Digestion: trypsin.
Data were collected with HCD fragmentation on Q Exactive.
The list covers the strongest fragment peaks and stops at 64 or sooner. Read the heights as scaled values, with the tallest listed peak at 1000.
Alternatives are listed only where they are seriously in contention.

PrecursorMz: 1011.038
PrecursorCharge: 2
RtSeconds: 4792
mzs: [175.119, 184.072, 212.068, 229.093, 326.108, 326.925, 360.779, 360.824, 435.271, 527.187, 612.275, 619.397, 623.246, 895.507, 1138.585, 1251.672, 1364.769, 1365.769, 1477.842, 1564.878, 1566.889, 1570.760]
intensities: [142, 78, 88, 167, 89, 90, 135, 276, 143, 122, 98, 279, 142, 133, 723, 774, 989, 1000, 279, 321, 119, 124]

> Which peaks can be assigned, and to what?
y1 (175.119), b2-NH3 (212.068), b2 (229.093), b3-NH3 (326.108), y3 (435.271), b5-NH3 (527.187), y5 (619.397), y7 (895.507), y9 (1138.585), y10 (1251.672), y11 (1364.769), y11 13C (1365.769), y12 (1477.842), y13 (1564.878)

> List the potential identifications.
NNNNSILLENFEAIFIR, firm, 99%

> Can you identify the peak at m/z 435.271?
m/z 435.271 is assigned as y3, that is, the last 3 residues (FIR), charge 1+.

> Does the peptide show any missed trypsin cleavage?
It has none.

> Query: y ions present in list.
y1, y3, y5, y7, y9, y10, y11, y12 and y13.